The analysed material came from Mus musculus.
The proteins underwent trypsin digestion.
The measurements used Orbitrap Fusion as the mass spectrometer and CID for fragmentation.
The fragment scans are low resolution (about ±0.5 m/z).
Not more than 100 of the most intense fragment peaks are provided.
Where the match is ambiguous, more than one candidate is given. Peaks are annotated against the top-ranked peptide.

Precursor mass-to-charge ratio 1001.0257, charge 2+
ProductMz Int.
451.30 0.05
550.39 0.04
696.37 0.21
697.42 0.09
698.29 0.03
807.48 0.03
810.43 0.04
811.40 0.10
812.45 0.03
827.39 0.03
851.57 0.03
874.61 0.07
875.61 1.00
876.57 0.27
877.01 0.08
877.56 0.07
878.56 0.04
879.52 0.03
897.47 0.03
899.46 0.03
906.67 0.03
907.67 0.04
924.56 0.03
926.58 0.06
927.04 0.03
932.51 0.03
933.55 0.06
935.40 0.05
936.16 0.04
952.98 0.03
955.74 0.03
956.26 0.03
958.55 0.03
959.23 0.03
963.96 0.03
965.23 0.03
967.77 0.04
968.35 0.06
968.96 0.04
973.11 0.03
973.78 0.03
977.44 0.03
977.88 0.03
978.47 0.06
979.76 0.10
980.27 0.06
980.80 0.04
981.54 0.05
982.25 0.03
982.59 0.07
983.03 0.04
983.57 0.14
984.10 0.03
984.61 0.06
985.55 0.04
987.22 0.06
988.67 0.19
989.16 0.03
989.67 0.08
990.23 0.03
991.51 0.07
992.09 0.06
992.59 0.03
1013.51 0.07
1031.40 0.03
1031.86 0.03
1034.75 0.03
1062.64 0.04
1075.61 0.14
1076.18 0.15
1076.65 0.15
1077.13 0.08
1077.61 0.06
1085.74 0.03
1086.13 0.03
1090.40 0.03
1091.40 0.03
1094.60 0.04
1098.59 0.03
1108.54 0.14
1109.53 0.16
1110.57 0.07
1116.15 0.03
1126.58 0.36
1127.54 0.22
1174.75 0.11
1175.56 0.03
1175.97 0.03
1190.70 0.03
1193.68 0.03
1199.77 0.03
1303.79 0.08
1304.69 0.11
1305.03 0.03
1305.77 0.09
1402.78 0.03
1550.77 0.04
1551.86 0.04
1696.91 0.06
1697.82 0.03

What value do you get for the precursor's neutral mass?
By the relation M = (m/z − 1.00728) × 2, M is 2000.037 Da.

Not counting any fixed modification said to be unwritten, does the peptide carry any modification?
The answer is yes: an iTRAQ 8-plex tag on K14.

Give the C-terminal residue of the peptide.
K (lysine).

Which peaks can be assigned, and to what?
- y1, 451.30
- y2, 550.39
- y5, 875.61
- y6, 988.67
- y7, 1174.75
- y8, 1303.79
- y9, 1402.78
- b7, 827.39
- b8, 1013.51
- b9, 1126.58
- b13, 1550.77
- b7-17, 810.43
- b9-18, 1108.54
- b9-17, 1109.53
- a9, 1098.59
- y5 M+1, 876.57
- b9-17 M+1, 1110.57
- b9 M+1, 1127.54
- y7 M+1, 1175.56
- b13 M+1, 1551.86

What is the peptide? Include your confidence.
NSSYFVEWIPNNVK[iTRAQ8plex]
Match confidence: confident, 99%